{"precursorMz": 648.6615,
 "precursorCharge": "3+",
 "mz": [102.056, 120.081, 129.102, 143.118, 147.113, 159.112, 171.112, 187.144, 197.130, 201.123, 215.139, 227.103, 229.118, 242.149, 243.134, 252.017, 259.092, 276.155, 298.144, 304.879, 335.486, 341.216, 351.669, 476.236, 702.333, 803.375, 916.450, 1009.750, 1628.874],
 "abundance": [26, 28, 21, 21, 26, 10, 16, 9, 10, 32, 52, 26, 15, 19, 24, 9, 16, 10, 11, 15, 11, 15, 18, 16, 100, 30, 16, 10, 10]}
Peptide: ELLSVLDEELTPEAEEK - 90%
Calculated monoisotopic mass: 1942.9623 Da
Precursor error: +0.2 ppm
Matched intensity: 69%
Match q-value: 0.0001
Protein: Putative HTH-type transcriptional regulator YvaV (yvaV, C0SPB8)
Protein positions: 124-140
Measured neutral mass: 1942.963 Da
Assignments: {"a1": 102.056, "y1-18": 129.102, "y1": 147.113, "internal-LS": 201.123, "a2": 215.139, "internal-PE": 227.103, "internal-LD": 229.118, "b2": 243.134, "internal-EE": 259.092, "y2": 276.155, "y6^2+": 351.669, "y4": 476.236, "y6": 702.333, "y7": 803.375, "y8": 916.450}

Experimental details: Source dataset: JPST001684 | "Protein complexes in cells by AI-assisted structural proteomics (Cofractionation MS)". Material from Bacillus subtilis subsp. subtilis str. 168 was analysed. Sample details: strain: 168. The proteins were cleaved with trypsin. Data acquired on Q Exactive.